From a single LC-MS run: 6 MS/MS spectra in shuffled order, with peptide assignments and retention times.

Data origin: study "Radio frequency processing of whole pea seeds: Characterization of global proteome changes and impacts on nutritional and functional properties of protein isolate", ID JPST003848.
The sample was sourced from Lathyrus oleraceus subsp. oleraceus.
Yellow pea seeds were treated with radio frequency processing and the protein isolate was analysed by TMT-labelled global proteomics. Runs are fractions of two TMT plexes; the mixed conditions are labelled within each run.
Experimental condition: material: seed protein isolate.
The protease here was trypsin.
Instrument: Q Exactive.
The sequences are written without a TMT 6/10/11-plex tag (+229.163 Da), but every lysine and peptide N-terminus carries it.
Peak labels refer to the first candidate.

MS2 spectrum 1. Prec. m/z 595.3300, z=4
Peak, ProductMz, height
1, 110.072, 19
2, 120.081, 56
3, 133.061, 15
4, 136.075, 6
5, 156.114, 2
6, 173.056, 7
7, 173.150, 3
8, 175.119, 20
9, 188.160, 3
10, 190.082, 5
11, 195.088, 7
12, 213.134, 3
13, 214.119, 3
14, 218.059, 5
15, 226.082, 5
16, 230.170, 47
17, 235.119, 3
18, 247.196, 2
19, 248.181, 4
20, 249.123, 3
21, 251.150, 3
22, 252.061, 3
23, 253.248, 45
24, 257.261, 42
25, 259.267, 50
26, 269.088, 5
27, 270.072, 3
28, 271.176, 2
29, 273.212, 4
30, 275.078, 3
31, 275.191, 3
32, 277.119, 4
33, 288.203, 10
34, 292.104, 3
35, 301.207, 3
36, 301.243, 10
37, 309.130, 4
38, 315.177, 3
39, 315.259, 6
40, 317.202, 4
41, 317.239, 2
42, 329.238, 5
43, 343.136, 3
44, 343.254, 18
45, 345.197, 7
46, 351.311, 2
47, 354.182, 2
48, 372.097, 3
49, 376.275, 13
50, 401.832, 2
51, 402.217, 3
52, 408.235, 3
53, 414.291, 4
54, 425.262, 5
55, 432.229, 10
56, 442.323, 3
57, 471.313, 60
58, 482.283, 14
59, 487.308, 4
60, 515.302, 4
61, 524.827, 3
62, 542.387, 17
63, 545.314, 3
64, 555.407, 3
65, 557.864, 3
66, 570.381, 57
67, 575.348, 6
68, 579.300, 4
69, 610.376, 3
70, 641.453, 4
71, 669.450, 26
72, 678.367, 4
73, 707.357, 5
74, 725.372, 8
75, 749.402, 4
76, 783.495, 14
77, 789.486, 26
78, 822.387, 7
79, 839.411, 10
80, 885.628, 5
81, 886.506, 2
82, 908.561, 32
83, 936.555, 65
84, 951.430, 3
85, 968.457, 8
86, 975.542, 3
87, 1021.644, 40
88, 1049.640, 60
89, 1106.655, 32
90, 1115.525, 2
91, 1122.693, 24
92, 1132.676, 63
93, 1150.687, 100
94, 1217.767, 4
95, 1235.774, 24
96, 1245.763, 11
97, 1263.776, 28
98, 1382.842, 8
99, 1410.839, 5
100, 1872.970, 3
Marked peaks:
* 110.072 = immonium H
* 120.081 = immonium F
* 175.119 = y1
* 195.088 = int GH
* 213.134 = y3++
* 230.170 = whole tag
* 249.123 = int FE-CO
* 251.150 = int HI
* 271.176 = y2-NH3
* 277.119 = int FE
* 288.203 = y2
* 309.130 = int NGH
* 317.202 = b1
* 354.182 = y6-H2O++
* 408.235 = y3-NH3
* 425.262 = y3
* 432.229 = b2
* 482.283 = y4
* 579.300 = y5-NH3
* 707.357 = y6-H2O
* 725.372 = y6
* 789.486 = b3
* 822.387 = y7-NH3
* 839.411 = y7
* 908.561 = a4
* 936.555 = b4
* 951.430 = y8-NH3
* 968.457 = y8
* 1021.644 = a5
* 1049.640 = b5
* 1115.525 = y9
* 1122.693 = a6
* 1132.676 = b6-H2O
* 1150.687 = b6
* 1235.774 = a7
* 1245.763 = b7-H2O
* 1263.776 = b7
* 1382.842 = a8
* 1410.839 = b8
Hits:
  SN[Deamidated]KFLTLFENENGHIR	99%
Elution time: 58.6 minutes

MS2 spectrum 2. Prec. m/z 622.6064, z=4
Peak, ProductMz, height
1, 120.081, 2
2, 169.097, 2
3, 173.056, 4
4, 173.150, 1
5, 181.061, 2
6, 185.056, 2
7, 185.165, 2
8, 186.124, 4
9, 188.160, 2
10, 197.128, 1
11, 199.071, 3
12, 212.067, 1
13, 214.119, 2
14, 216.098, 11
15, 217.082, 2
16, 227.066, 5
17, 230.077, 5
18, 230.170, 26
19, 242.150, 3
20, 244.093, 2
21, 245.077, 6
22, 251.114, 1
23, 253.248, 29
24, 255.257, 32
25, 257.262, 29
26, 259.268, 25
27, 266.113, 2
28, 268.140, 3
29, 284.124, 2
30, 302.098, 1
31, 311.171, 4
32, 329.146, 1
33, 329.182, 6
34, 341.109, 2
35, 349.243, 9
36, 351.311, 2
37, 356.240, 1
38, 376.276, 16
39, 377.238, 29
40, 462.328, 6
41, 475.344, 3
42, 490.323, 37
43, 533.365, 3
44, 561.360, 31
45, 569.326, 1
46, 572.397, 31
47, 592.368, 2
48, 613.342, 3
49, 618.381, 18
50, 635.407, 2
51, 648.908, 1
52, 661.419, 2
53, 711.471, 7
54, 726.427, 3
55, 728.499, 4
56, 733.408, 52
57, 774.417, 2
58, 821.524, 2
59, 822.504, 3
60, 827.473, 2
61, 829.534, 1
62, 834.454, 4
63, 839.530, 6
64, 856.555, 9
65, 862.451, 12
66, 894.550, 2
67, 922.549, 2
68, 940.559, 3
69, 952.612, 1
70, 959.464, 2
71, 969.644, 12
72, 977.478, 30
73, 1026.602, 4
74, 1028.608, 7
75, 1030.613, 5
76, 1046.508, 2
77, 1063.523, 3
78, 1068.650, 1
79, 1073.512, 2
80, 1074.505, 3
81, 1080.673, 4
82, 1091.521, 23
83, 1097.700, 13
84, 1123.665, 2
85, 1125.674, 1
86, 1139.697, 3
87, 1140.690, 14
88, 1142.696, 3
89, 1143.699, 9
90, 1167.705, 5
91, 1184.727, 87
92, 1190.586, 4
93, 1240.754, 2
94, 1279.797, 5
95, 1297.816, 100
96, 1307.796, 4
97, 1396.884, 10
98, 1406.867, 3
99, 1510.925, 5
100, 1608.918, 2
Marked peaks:
* 120.081 = immonium F
* 173.056 = int GD
* 186.124 = int NV-CO
* 197.128 = int PV
* 214.119 = int NV
* 216.098 = int SQ
* 217.082 = int DE-CO
* 227.066 = int DE-H2O
* 230.077 = int DN
* 230.170 = whole tag
* 242.150 = int QI
* 244.093 = int AGD
* 245.077 = int DE
* 302.098 = int GDE
* 311.171 = int ISQ-H2O
* 329.146 = int DNV
* 329.182 = int ISQ
* 349.243 = a1
* 356.240 = y4-NH3++
* 376.276 = y1
* 377.238 = b1
* 462.328 = a2
* 475.344 = y2
* 490.323 = b2
* 533.365 = a3
* 561.360 = b3
* 572.397 = y3
* 618.381 = b4
* 711.471 = y4-NH3
* 728.499 = y4
* 733.408 = b5
* 834.454 = a6
* 839.530 = y5-NH3
* 856.555 = y5
* 862.451 = b6
* 952.612 = y6-NH3
* 959.464 = b7-H2O
* 969.644 = y6
* 977.478 = b7
* 1063.523 = a8
* 1073.512 = b8-H2O
* 1080.673 = y7-NH3
* 1091.521 = b8
* 1097.700 = y7
* 1167.705 = y8-NH3
* 1184.727 = y8
* 1190.586 = b9
* 1279.797 = y9-H2O
* 1297.816 = y9
* 1396.884 = y10
* 1510.925 = y11
* 1608.918 = y12-NH3
Hits:
  FLAGDEDNVISQIQRPVK	99%
Elution time: 64.3 minutes

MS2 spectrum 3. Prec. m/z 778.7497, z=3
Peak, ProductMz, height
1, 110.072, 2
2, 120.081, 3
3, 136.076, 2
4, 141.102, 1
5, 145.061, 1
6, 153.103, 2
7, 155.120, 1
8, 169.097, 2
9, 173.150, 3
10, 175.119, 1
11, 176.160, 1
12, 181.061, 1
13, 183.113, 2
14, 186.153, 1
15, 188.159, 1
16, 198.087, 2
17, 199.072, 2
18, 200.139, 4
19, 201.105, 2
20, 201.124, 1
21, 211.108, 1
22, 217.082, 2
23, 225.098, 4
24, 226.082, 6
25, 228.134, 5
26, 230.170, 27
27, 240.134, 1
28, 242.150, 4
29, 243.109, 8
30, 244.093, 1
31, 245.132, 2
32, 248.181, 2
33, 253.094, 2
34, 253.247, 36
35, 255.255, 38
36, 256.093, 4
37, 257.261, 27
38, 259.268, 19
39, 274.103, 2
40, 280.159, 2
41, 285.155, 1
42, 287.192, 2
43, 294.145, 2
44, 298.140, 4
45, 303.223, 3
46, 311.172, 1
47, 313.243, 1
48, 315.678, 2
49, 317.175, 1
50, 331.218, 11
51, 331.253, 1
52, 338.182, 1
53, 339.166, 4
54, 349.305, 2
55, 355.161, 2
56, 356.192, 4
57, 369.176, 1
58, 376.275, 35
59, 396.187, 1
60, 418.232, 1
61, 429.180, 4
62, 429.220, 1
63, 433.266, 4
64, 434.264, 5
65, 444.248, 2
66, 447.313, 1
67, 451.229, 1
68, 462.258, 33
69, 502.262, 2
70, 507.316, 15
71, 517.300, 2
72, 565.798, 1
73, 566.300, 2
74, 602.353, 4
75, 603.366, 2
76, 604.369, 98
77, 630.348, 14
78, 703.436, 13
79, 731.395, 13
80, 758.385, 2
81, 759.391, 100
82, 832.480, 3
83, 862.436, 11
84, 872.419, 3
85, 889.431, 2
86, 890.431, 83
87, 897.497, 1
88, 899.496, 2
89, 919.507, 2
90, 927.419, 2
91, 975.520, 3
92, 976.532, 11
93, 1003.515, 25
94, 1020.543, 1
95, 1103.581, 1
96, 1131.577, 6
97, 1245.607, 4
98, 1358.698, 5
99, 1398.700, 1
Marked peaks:
* 141.102 = int PA-CO
* 145.061 = int GS
* 169.097 = int PA
* 199.072 = int SE-H2O
* 200.139 = int NL-CO
* 217.082 = int SE
* 228.134 = int NL
* 230.170 = whole tag
* 242.150 = int IQ
* 243.109 = int QN
* 245.132 = int MI
* 256.093 = int GSE-H2O
* 274.103 = int GSE
* 285.155 = int NLG
* 298.140 = int PAE
* 303.223 = a1
* 331.218 = b1
* 356.192 = int IQN
* 376.275 = y1
* 429.180 = int MPAE
* 434.264 = a2
* 444.248 = b2-H2O
* 462.258 = b2
* 507.316 = y2
* 602.353 = a4
* 604.369 = y3
* 630.348 = b4
* 703.436 = y4
* 731.395 = a5
* 759.391 = b5
* 832.480 = y5
* 862.436 = a6
* 872.419 = b6-H2O
* 890.431 = b6
* 919.507 = y6
* 975.520 = a7
* 976.532 = y7
* 1003.515 = b7
* 1103.581 = a8
* 1131.577 = b8
* 1245.607 = b9
* 1358.698 = b10
* 1398.700 = b11-NH3
Hits:
  TMPAEMIQNLGSEVPMK	99%
Elution time: 75.9 minutes

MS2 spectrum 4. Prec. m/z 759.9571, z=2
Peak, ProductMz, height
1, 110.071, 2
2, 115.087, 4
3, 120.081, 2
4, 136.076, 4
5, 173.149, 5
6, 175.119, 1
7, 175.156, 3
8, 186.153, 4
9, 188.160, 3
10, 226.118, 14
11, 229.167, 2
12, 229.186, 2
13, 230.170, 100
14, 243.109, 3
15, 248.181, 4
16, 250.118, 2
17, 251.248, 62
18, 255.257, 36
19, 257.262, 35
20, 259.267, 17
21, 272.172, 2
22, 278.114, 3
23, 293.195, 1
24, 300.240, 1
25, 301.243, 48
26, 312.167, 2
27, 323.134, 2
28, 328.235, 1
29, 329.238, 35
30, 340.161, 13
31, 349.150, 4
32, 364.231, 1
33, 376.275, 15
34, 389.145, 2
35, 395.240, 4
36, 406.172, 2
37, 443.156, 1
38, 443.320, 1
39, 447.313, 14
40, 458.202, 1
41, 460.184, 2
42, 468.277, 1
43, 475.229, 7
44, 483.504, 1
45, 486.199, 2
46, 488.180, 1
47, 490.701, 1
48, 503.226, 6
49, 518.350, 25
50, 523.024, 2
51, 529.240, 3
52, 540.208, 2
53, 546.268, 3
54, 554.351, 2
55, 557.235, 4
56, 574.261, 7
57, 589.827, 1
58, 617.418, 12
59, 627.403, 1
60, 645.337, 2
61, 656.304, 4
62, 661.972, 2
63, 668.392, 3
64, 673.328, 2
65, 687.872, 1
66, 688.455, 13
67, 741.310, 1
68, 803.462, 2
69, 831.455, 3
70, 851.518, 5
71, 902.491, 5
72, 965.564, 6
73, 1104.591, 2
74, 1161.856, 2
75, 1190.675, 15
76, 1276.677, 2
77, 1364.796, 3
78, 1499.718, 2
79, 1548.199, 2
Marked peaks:
* 136.076 = immonium Y
* 230.170 = whole tag
* 301.243 = a1
* 329.238 = b1
* 340.161 = int PQN
* 349.150 = int NYA
* 376.275 = y1
* 406.172 = int QNY
* 447.313 = y2
* 503.226 = int PQNY
* 518.350 = y3
* 554.351 = b3
* 574.261 = int PQNYA
* 617.418 = y4
* 668.392 = b4
* 673.328 = int PQNYAV
* 688.455 = y5
* 803.462 = a5
* 831.455 = b5
* 851.518 = y6
* 902.491 = b6
* 965.564 = y7
* 1190.675 = y9
Hits:
  VPQNYAVAAK	99%
Elution time: 44.6 minutes

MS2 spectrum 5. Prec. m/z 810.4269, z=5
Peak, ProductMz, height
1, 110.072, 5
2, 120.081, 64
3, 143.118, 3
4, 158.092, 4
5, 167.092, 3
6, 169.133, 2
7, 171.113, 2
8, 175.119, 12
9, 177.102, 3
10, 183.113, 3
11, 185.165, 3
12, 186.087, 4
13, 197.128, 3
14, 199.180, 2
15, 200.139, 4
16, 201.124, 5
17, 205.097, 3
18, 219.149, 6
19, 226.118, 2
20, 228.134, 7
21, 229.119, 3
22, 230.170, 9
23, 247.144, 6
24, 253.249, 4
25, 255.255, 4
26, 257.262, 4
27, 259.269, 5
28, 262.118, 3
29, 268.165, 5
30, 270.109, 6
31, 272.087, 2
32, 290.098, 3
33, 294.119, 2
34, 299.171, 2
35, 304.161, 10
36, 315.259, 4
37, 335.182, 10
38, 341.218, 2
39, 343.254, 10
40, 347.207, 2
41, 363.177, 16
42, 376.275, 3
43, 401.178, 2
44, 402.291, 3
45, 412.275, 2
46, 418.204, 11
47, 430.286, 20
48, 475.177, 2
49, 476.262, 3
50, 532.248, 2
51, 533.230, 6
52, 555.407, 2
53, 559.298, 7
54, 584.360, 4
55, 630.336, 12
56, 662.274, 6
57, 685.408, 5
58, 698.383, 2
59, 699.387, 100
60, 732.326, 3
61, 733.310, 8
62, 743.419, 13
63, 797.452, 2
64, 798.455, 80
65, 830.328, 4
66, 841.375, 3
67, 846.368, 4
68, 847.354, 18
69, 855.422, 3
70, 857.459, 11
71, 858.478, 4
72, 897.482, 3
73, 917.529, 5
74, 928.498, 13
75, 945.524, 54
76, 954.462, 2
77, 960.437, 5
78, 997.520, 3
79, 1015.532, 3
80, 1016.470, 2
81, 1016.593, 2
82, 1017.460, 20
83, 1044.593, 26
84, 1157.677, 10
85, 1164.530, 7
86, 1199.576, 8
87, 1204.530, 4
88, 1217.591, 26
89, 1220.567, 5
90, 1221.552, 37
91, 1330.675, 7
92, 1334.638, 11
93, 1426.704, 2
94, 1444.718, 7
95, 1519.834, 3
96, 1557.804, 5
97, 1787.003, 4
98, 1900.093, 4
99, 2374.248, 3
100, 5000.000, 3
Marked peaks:
* 110.072 = immonium H
* 120.081 = immonium F
* 143.118 = int VA-CO
* 158.092 = y1-NH3
* 169.133 = int PV-CO
* 171.113 = int VA
* 175.119 = y1
* 177.102 = int GF-CO
* 186.087 = int NA
* 197.128 = int PV
* 200.139 = int IN-CO
* 201.124 = int DL-CO
* 205.097 = int GF
* 219.149 = int VF-CO
* 226.118 = int PAG
* 228.134 = int IN
* 229.119 = int DL
* 230.170 = whole tag
* 247.144 = int VF
* 262.118 = int GFG
* 268.165 = int PVA
* 270.109 = int PGD
* 272.087 = int SSD-H2O
* 290.098 = int SSD
* 299.171 = int AIN
* 304.161 = y2
* 315.259 = a1
* 341.218 = int LNL
* 343.254 = b1
* 363.177 = int PAGH
* 401.178 = y3-NH3
* 402.291 = a2
* 412.275 = b2-H2O
* 418.204 = y3
* 430.286 = b2
* 533.230 = y4
* 559.298 = int PAGHPV
* 584.360 = b4
* 662.274 = y5
* 699.387 = b5
* 733.310 = y6
* 798.455 = b6
* 830.328 = y7-NH3
* 847.354 = y7
* 917.529 = a7
* 945.524 = b7
* 960.437 = y8
* 1016.593 = a8
* 1017.460 = y9
* 1044.593 = b8
* 1157.677 = b9
* 1164.530 = y10
* 1204.530 = y11-NH3
* 1221.552 = y11
* 1334.638 = y12
* 1519.834 = b13
* 1787.003 = b16
* 1900.093 = b17
* 2374.248 = b22
Hits:
  LSPGDVFVIPAGHPVAINASSDLNLIGFGINAEN[Deamidated]NER	95%
Elution time: 92.6 minutes

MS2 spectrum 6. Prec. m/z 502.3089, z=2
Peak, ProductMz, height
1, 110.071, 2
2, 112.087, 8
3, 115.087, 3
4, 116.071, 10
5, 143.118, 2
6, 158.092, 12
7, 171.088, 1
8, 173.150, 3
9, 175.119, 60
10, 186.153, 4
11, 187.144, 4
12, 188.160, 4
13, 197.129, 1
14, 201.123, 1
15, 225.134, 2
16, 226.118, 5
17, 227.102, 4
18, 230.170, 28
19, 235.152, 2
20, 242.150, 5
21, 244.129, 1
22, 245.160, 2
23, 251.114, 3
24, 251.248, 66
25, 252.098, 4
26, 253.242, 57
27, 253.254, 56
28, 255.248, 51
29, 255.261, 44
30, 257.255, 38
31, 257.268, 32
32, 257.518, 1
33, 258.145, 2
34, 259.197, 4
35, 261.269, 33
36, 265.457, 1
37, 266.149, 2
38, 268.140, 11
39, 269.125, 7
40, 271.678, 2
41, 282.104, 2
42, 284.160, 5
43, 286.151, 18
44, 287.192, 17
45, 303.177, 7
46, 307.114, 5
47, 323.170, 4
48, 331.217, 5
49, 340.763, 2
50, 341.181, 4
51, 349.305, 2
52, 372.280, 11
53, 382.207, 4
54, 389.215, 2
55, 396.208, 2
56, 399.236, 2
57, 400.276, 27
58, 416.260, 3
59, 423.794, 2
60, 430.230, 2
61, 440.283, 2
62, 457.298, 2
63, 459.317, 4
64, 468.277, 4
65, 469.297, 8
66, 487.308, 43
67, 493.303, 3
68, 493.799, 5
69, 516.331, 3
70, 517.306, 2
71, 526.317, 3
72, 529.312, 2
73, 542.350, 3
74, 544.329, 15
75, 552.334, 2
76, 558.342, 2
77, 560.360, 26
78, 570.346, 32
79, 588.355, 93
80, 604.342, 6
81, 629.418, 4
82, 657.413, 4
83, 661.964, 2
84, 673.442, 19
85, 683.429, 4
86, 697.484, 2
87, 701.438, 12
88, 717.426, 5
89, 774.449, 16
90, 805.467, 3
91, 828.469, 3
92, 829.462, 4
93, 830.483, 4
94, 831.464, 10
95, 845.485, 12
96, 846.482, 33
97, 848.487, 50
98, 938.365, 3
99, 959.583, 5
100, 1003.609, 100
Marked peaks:
* 112.087 = immonium R-NH3
* 158.092 = y1-NH3
* 175.119 = y1
* 230.170 = whole tag
* 259.197 = a1
* 286.151 = y2-NH3
* 287.192 = b1
* 303.177 = y2
* 372.280 = a2
* 399.236 = y3-NH3
* 400.276 = b2
* 416.260 = y3
* 430.230 = int STIQ
* 459.317 = a3
* 469.297 = b3-H2O
* 487.308 = b3
* 493.303 = parent-H2O++
* 493.799 = parent-NH3++
* 517.306 = y4
* 560.360 = a4
* 570.346 = b4-H2O
* 588.355 = b4
* 604.342 = y5
* 673.442 = a5
* 683.429 = b5-H2O
* 701.438 = b5
* 717.426 = y6
* 1003.609 = parent
Hits:
  GLSTIQR	95%
Elution time: 29.9 minutes